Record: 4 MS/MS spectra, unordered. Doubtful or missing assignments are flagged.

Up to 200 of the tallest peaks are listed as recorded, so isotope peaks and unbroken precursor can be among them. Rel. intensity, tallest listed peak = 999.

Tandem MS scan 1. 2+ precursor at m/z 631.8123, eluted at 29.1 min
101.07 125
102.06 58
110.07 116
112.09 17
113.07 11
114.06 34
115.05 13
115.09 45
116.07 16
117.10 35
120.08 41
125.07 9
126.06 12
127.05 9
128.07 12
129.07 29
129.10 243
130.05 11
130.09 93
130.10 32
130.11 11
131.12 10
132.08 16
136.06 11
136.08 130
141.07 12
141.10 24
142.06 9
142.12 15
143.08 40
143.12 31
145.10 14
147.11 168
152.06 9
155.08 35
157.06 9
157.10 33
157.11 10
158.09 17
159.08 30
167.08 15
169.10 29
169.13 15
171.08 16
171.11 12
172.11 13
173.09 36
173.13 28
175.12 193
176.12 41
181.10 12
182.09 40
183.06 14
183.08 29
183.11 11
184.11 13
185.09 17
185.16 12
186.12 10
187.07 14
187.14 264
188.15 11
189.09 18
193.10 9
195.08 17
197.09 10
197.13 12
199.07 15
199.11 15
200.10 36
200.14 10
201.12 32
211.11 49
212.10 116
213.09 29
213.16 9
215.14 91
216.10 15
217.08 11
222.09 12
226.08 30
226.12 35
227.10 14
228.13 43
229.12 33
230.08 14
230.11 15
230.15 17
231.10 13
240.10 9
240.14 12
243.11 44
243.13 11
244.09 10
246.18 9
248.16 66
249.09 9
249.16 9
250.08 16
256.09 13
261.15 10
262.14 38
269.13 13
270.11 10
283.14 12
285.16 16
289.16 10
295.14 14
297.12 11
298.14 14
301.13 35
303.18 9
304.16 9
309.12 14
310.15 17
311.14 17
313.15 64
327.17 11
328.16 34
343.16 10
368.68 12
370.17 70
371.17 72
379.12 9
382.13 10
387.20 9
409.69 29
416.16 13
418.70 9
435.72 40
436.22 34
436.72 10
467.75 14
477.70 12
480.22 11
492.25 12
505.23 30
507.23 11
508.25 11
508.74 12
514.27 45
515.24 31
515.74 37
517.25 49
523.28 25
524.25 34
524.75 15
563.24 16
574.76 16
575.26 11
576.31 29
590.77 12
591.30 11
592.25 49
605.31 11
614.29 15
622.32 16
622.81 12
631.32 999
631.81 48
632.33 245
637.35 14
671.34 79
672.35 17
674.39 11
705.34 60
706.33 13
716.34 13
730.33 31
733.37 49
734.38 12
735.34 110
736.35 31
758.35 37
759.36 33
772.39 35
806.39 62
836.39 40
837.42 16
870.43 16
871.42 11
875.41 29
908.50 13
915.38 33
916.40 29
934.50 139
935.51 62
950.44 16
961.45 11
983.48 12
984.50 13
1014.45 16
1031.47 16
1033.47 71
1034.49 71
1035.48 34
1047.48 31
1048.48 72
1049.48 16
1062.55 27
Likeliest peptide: TLNQTLSNEDK
P(correct): 0.99
Mass error: -3.9 ppm; Peptide ends: one end was not made by the enzyme
Annotated peaks:
- 147.11: y1
- 262.14: y2
- 505.23: y4
- 592.25: y5
- 705.34: y6
- 806.39: y7
- 1048.48: y9
- 215.14: b2
- 129.10: y1-H2O
- 130.09: y1-NH3
- 1031.47: y9-NH3
- 515.74: y9-H2O^2+
- 197.13: b2-H2O
- 983.48: b9-H2O
- 187.14: a2
- 101.07: immonium Q
- 102.06: immonium E
- 188.15: a2 13C
- 1049.48: y9 13C

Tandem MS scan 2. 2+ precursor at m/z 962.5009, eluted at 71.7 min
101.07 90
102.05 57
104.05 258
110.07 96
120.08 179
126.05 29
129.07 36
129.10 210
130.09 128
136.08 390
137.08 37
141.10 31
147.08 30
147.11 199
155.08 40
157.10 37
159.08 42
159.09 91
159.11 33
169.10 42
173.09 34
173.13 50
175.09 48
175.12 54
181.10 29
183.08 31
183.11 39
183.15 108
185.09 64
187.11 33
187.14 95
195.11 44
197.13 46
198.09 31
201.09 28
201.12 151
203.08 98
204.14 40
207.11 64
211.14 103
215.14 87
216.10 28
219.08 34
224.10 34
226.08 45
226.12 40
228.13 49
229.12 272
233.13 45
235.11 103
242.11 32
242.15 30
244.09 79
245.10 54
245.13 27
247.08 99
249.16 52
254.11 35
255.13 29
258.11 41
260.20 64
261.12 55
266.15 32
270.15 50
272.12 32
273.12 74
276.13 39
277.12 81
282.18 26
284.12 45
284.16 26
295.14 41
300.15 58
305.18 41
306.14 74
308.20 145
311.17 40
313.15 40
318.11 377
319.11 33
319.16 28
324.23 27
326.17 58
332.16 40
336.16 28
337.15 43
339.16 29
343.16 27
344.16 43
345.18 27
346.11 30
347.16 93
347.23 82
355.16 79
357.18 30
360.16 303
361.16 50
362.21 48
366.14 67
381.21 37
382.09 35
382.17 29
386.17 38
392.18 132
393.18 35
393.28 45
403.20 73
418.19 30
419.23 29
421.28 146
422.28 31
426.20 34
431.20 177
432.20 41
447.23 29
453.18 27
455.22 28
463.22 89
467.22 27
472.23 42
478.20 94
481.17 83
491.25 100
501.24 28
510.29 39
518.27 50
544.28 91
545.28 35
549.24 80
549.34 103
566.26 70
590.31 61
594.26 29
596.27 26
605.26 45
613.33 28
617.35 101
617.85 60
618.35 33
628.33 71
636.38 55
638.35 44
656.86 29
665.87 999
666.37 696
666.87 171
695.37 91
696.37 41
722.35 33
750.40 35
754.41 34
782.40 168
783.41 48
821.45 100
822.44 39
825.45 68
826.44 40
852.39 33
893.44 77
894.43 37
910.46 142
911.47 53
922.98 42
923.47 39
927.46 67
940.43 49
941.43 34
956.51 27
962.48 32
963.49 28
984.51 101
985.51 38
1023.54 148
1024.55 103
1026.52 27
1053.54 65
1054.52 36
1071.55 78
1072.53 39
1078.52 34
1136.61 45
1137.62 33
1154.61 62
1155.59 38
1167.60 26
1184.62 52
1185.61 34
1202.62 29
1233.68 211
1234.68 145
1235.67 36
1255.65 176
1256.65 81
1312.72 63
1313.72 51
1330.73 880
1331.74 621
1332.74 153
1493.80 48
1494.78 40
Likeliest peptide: LDMAYPPIIQSGGAYSLK
P(correct): 0.99
Mass error: +3.1 ppm; Species: Drosophila melanogaster; Peptide ends: one end was not made by the enzyme
Annotated peaks:
- 147.11: y1
- 260.20: y2
- 347.23: y3
- 510.29: y4
- 638.35: y6
- 695.37: y7
- 782.40: y8
- 910.46: y9
- 1023.54: y10
- 1233.68: y12
- 617.35: y12^2+
- 1330.73: y13
- 665.87: y13^2+
- 1493.80: y14
- 229.12: b2
- 360.16: b3
- 431.20: b4
- 594.26: b5
- 129.10: y1-H2O
- 130.09: y1-NH3
- 893.44: y9-NH3
- 447.23: y9-NH3^2+
- 1312.72: y13-H2O
- 656.86: y13-H2O^2+
- 201.12: a2
- 332.16: a3
- 403.20: a4
- 129.07: internal GA
- 175.09: internal MA-CO
- 183.15: internal PI-CO
- 195.11: internal PP
- 198.09: internal QS-H2O
- 203.08: internal MA
- 207.11: internal AY-CO
- 211.14: internal PI
- 216.10: internal QS
- 219.08: internal DM-CO
- 233.13: internal YP-CO
- 235.11: internal AY
- 242.15: internal IQ
- 247.08: internal DM
- 261.12: internal YP
- 308.20: internal PPI
- 318.11: internal DMA
- 324.23: internal PII
- 421.28: internal PPII
- 481.17: internal DMAY
- 549.34: internal PPIIQ
- 101.07: immonium Q
- 104.05: immonium M
- 136.08: immonium Y
- 137.08: immonium Y 13C
- 319.11: internal DMA 13C
- 361.16: b3 13C
- 422.28: internal PPII 13C
- 432.20: b4 13C
- 617.85: y12^2+ 13C
- 618.35: y12^2+ 13C2
- 666.37: y13^2+ 13C
- 666.87: y13^2+ 13C2
- 696.37: y7 13C
- 783.41: y8 13C
- 894.43: y9-NH3 13C
- 911.47: y9 13C
- 1024.55: y10 13C
- 1234.68: y12 13C
- 1313.72: y13-H2O 13C
- 1331.74: y13 13C
- 1332.74: y13 13C2

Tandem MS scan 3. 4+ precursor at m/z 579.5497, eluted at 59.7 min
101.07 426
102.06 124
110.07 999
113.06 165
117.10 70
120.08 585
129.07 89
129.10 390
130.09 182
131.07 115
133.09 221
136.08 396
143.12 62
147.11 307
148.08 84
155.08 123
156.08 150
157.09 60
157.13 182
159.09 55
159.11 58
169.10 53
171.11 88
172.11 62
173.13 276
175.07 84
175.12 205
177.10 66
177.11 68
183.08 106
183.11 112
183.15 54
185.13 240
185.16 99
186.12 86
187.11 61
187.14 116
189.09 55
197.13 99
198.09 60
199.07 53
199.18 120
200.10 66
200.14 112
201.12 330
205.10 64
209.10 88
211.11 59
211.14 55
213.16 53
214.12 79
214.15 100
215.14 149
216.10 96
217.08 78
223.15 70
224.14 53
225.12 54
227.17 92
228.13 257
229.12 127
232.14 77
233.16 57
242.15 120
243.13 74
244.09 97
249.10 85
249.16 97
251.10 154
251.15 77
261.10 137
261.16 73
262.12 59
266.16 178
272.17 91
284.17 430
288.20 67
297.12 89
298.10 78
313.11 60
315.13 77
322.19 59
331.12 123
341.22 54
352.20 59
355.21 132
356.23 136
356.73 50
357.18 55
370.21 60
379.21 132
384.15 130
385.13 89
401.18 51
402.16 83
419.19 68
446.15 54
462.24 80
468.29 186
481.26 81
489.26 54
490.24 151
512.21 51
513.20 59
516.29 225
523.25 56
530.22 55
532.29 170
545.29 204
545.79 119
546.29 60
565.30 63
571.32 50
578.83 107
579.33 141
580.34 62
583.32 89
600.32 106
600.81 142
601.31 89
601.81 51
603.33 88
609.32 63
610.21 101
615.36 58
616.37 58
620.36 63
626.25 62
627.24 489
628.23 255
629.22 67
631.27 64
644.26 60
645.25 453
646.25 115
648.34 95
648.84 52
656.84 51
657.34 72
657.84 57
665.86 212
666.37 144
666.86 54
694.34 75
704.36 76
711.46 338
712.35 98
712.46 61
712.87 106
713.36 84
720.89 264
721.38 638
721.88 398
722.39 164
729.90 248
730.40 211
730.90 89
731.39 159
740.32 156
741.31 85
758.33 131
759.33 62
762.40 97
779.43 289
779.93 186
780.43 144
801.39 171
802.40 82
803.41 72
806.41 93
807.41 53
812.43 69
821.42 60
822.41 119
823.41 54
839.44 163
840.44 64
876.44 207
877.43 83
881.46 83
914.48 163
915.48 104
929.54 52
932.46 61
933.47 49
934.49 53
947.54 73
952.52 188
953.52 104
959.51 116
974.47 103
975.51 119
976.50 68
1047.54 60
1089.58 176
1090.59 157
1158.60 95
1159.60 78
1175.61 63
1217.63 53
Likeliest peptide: QAN[+0.9840]SQDLVQLQHLQQDLAHK
P(correct): 0.95
Mass error: +1.3 ppm; Species: Drosophila melanogaster
Annotated peaks:
- 147.11: y1
- 284.17: y2
- 355.21: y3
- 468.29: y4
- 583.32: y5
- 839.44: y7
- 952.52: y8
- 1089.58: y9
- 545.29: y9^2+
- 1217.63: y10
- 609.32: y10^2+
- 665.86: y11^2+
- 729.90: y12^2+
- 779.43: y13^2+
- 200.10: b2
- 315.13: b3
- 402.16: b4
- 530.22: b5
- 645.25: b6
- 758.33: b7
- 129.10: y1-H2O
- 130.09: y1-NH3
- 266.16: y2-H2O
- 821.42: y7-H2O
- 822.41: y7-NH3
- 600.32: y10-H2O^2+
- 600.81: y10-NH3^2+
- 720.89: y12-H2O^2+
- 721.38: y12-NH3^2+
- 183.08: b2-NH3
- 297.12: b3-H2O
- 298.10: b3-NH3
- 384.15: b4-H2O
- 385.13: b4-NH3
- 512.21: b5-H2O
- 627.24: b6-H2O
- 628.23: b6-NH3
- 740.32: b7-H2O
- 101.07: a1
- 172.11: a2
- 157.13: internal LA-CO
- 185.13: internal LA
- 185.16: internal LV-CO
- 198.09: internal SQ-H2O
- 200.14: internal VQ-CO
- 201.12: internal DL-CO
- 209.10: internal AH
- 213.16: internal LV
- 214.15: internal QL-CO
- 216.10: internal SQ
- 223.15: internal HL-CO
- 228.13: internal VQ
- 229.12: internal DL
- 242.15: internal QL
- 244.09: internal QD
- 251.15: internal HL
- 313.11: internal N[+0.9840]SQ-H2O
- 322.19: internal LAH
- 331.12: internal N[+0.9840]SQ
- 341.22: internal LVQ
- 357.18: internal QDL
- 370.21: internal QLQ
- 379.21: internal LQH
- 446.15: internal N[+0.9840]SQD
- 110.07: immonium H
- 545.79: y9^2+ 13C
- 601.31: y10-NH3^2+ 13C
- 601.81: y10-NH3^2+ 13C2
- 646.25: b6 13C
- 666.37: y11^2+ 13C
- 721.88: y12-NH3^2+ 13C
- 722.39: y12-NH3^2+ 13C2
- 730.40: y12^2+ 13C
- 730.90: y12^2+ 13C2
- 759.33: b7 13C
- 779.93: y13^2+ 13C
- 780.43: y13^2+ 13C2
- 823.41: y7-NH3 13C
- 840.44: y7 13C
- 953.52: y8 13C
- 1090.59: y9 13C

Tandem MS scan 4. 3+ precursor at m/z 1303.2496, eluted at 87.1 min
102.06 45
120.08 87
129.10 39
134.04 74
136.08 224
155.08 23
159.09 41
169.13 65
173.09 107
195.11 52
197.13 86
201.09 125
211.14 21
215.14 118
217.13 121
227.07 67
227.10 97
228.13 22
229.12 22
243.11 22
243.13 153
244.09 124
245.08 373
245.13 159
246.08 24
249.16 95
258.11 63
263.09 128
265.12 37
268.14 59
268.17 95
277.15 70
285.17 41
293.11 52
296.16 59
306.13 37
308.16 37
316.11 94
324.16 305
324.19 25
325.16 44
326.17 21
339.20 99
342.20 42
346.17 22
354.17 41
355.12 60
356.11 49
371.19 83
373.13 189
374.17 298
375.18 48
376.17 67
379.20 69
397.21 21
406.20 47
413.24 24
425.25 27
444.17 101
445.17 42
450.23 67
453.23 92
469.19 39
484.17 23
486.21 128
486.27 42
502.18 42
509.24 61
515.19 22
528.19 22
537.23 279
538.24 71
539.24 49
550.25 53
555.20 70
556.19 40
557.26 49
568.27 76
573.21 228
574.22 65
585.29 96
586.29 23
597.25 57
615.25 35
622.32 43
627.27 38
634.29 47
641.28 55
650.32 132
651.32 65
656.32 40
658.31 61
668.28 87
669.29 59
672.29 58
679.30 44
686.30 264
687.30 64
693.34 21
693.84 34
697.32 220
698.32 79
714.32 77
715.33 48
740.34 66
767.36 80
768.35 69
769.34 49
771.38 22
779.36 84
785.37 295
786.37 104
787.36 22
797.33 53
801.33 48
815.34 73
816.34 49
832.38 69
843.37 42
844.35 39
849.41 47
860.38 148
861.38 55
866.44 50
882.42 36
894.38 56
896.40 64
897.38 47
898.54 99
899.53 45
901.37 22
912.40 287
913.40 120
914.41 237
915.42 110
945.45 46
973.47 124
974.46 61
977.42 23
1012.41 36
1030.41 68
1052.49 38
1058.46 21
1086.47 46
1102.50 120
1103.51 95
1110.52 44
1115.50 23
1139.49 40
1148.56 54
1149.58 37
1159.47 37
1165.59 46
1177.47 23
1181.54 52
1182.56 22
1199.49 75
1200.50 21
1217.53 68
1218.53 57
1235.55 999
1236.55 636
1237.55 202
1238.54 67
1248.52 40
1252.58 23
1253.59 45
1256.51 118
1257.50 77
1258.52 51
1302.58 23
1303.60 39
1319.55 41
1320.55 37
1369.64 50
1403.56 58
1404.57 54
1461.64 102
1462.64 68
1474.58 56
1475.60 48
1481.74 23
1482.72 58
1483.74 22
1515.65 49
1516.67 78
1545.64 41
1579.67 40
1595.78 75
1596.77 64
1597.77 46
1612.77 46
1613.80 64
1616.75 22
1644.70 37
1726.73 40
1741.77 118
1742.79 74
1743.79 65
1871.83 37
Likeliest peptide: AEDQELVEPVAAFGPM[+15.9949]NDEEKEPEPPEPFEYIED selected as M+2
P(correct): 0.80
Other possibilities: something unlisted (0.20)
Annotated peaks:
- 134.04: y1
- 263.09: y2
- 376.17: y3
- 539.24: y4
- 668.28: y5
- 912.40: y7
- 1235.55: y10
- 1461.64: y12
- 201.09: b2
- 316.11: b3
- 444.17: b4
- 573.21: b5
- 686.30: b6
- 785.37: b7
- 914.41: b8
- 245.08: y2-H2O
- 797.33: y6-H2O
- 894.38: y7-H2O
- 1217.53: y10-H2O
- 555.20: b5-H2O
- 556.19: b5-NH3
- 767.36: b7-H2O
- 768.35: b7-NH3
- 896.40: b8-H2O
- 897.38: b8-NH3
- 173.09: a2
- 658.31: a6
- 155.08: internal GP
- 169.13: internal PV-CO
- 195.11: internal PP
- 197.13: internal PV
- 215.14: internal EL-CO
- 217.13: internal PF-CO
- 227.10: internal EP
- 229.12: internal VE
- 243.13: internal EL
- 244.09: internal DQ
- 245.13: internal PF
- 249.16: internal YI-CO
- 258.11: internal QE
- 265.12: internal EY-CO
- 268.17: internal PVA
- 277.15: internal YI
- 293.11: internal EY
- 308.16: internal VEP-H2O
- 324.16: internal PEP
- 324.19: internal ELV-H2O
- 326.17: internal VEP
- 339.20: internal PVAA
- 342.20: internal ELV
- 355.12: internal EDQ-H2O
- 371.19: internal QEL
- 373.13: internal EDQ
- 374.17: internal EPF
- 397.21: internal EPVA
- 406.20: internal EYI
- 486.27: internal PVAAF
- 502.18: internal EDQE
- 537.23: internal PFEY
- 550.25: internal PEPPE
- 650.32: internal PFEYI
- 697.32: internal PPEPFE
- 779.36: internal PFEYIE
- 102.06: immonium E
- 120.08: immonium F
- 136.08: immonium Y
- 246.08: y2-H2O 13C
- 325.16: internal PEP 13C
- 375.18: internal EPF 13C
- 445.17: b4 13C
- 538.24: internal PFEY 13C
- 574.22: b5 13C
- 651.32: internal PFEYI 13C
- 669.29: y5 13C
- 687.30: b6 13C
- 698.32: internal PPEPFE 13C
- 786.37: b7 13C
- 787.36: b7 13C2
- 913.40: y7 13C
- 915.42: b8 13C
- 1218.53: y10-H2O 13C
- 1236.55: y10 13C
- 1237.55: y10 13C2
- 1462.64: y12 13C

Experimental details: Species sampled: Drosophila melanogaster. Enzyme used for proteolysis: trypsin. Instrument = Q Exactive; fragmentation = HCD.